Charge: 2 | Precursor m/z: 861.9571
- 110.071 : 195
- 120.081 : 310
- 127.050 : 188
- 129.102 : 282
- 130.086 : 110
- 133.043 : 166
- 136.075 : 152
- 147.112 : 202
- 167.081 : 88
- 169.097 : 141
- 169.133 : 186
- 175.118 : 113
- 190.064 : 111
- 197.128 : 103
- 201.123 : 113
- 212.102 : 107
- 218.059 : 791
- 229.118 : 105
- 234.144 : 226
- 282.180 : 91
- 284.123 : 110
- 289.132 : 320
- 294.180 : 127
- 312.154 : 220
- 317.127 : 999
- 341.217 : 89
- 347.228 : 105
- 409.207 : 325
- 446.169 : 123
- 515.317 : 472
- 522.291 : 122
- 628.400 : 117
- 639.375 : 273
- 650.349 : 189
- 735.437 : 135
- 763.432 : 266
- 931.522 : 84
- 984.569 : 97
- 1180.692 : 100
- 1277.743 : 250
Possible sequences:
1. C(cam)GVEPPVDIQLPALSK (prob. 99%)
Modifications: carbamidomethylation on C1
Elemental formula: C76H127N19O24S
Calculated mass: 1721.9022 Da
Matched intensity: 78%
Cleavages seen: 10 of 15
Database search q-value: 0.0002
Protein's organism: Rattus norvegicus
Precursor neutral mass: 1721.900 Da
Order taken from the database: C1-G2, P6-V7, D8-Q10, P12-A13
Fragment assignments:
- 110.071 : 195 (unassigned)
- 120.081 : 310 (unassigned)
- 127.050 : 188 (unassigned)
- 129.102 : 282 (y1-18)
- 130.086 : 110 (y1-17)
- 133.043 : 166 (a1)
- 136.075 : 152 (unassigned)
- 147.112 : 202 (y1)
- 167.081 : 88 (unassigned)
- 169.097 : 141 (int(PA))
- 169.133 : 186 (int(PV-28))
- 175.118 : 113 (unassigned)
- 190.064 : 111 (a2)
- 197.128 : 103 (int(PV))
- 201.123 : 113 (int(LS))
- 212.102 : 107 (unassigned)
- 218.059 : 791 (b2)
- 229.118 : 105 (int(VE))
- 234.144 : 226 (y2)
- 282.180 : 91 (int(LPA))
- 284.123 : 110 (unassigned)
- 289.132 : 320 (a3)
- 294.180 : 127 (int(PPV))
- 312.154 : 220 (int(PVD))
- 317.127 : 999 (b3)
- 341.217 : 89 (unassigned)
- 347.228 : 105 (y3)
- 409.207 : 325 (int(PPVD))
- 446.169 : 123 (b4)
- 515.317 : 472 (y5)
- 522.291 : 122 (int(PPVDI))
- 628.400 : 117 (y6)
- 639.375 : 273 (y12^2+)
- 650.349 : 189 (int(PPVDIQ))
- 735.437 : 135 (unassigned)
- 763.432 : 266 (unassigned)
- 931.522 : 84 (unassigned)
- 984.569 : 97 (y9)
- 1180.692 : 100 (y11)
- 1277.743 : 250 (y12)

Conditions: The sample was taken from Rattus norvegicus. Sample details: method: nanoLC-MS/MS, data-dependent acquisition, label-free. Protein digestion was performed with trypsin.